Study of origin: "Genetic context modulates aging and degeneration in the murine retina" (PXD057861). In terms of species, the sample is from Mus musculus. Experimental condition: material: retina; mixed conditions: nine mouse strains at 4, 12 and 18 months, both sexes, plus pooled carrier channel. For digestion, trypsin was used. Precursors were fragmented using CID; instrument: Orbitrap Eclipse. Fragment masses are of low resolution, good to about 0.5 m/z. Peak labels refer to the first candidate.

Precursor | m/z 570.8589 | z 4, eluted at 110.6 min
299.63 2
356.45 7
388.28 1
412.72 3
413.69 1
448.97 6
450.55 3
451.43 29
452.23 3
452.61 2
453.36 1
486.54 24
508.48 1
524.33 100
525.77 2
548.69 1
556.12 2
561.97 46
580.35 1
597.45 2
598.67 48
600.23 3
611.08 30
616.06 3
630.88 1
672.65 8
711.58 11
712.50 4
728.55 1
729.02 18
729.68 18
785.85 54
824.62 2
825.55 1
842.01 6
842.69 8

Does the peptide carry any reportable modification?
Yes (a TMTpro tag on the N-terminus, a TMTpro tag on K2 and a TMTpro tag on K11).

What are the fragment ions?
451.43: y1 +K[TMTpro], 598.67: y2 +F, 711.58: y3 +L, 356.45: y3 2+, 412.72: y4 2+ +I, 616.06: b5 2+, 672.65: b6 2+ +L, 729.02: b7 2+ +L, 785.85: b8 2+ +I, 842.01: b9 2+ +L, 452.23: y1 iso1, 712.50: y3 iso1

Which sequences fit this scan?
[TMTpro]-YK[TMTpro]DTNLLILFK[TMTpro]
Confidence: 0.99

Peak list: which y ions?
y1, y2, y3 and y4.

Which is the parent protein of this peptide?
Lupus La protein homolog (Ssb, P32067), residues 175 to 185.

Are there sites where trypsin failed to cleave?
1, C-terminal to K2.